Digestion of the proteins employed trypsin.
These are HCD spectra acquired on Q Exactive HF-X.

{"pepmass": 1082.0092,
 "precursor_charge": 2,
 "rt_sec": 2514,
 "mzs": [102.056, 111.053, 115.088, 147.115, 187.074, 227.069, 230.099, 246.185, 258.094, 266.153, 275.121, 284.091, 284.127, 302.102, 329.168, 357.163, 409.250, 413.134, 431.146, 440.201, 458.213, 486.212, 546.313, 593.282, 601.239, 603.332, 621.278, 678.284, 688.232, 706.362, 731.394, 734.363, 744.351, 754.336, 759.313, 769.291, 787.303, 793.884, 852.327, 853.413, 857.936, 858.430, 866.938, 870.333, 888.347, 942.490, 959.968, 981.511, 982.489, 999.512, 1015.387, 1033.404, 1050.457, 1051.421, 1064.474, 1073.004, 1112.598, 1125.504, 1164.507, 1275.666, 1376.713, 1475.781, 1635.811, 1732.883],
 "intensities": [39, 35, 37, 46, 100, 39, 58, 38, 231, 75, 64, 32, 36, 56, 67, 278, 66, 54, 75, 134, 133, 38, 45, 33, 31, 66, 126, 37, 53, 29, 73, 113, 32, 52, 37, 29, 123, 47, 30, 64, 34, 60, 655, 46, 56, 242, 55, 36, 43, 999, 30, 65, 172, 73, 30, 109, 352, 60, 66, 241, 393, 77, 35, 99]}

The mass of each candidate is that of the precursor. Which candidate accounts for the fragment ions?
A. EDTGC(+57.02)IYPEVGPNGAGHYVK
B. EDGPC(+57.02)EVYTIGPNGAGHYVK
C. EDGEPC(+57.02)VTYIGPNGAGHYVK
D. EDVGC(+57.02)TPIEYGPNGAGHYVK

EDGEPC(+57.02)VTYIGPNGAGHYVK, listed as C. For the b and y ions, the match counts are 10 for A, 17 for B, 22 for C and 10 for D.

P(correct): 0.99
Assignments: y1 = 147.115, y2 = 246.185, y3 = 409.250, y4 = 546.313, y5 = 603.332, y7 = 731.394, y9 = 942.490, y10 = 999.512, y11 = 1112.598, y12 = 1275.666, y13 = 1376.713, y14 = 1475.781, y15 = 1635.811, y16 = 1732.883, y16²⁺ = 866.938, y18²⁺ = 959.968, b3 = 302.102, b4 = 431.146, b6 = 688.232, b7 = 787.303, b8 = 888.347, b9 = 1051.421, b10 = 1164.507, y10-NH3 = 982.489, y16-H2O²⁺ = 857.936, y16-NH3²⁺ = 858.430, b2-H2O = 227.069, b3-H2O = 284.091, b4-H2O = 413.134, b7-H2O = 769.291, b8-H2O = 870.333, b9-H2O = 1033.404, a1 = 102.056, precursor-H2O²⁺ = 1073.004, int(GE) = 187.074, int(PC(+57.02)-CO) = 230.099, int(PC(+57.02)) = 258.094, int(GEP) = 284.127, int(PC(+57.02)V) = 357.163, int(PC(+57.02)VT) = 458.213, int(EPC(+57.02)V) = 486.212, int(PC(+57.02)VTY) = 621.278, int(PC(+57.02)VTYI) = 734.363